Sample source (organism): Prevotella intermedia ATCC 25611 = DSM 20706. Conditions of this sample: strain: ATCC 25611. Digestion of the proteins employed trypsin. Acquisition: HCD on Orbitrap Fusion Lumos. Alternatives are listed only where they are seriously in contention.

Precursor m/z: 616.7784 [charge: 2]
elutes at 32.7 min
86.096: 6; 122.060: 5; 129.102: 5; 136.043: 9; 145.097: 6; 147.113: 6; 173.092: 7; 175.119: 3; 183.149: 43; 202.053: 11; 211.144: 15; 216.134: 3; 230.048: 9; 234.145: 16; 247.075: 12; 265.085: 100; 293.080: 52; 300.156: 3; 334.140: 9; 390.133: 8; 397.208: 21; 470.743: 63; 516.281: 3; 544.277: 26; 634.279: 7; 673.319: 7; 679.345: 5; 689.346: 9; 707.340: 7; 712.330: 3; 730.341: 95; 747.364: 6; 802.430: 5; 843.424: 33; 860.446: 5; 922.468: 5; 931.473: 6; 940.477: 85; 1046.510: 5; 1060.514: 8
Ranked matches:
1. M(+31.99)EPIGEFYSK, 85%
Theoretical neutral mass: 1231.5431 Da
Mass error: -0.7 ppm
Cleavages seen: 8 of 9
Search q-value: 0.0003
Order not shown by the fragments: M1-E2
Matched peaks: a2 at 265.085 | y6 at 730.341 | y8 at 940.477 | y8++ at 470.743 | b2 at 293.080 | internal PI-CO at 183.149 | y7 at 843.424 | y4 at 544.277 | y3 at 397.208 | y2 at 234.145 | internal PI at 211.144 | internal GEF at 334.140 | a1 at 136.043 | b3 at 390.133 | internal PIGEFY at 707.340 | y5 at 673.319 | imm. L/I at 86.096 | y1 at 147.113 | y1-H2O at 129.102 | y8-H2O at 922.468 | y2-H2O at 216.134 | internal IGE at 300.156 | y6-H2O at 712.330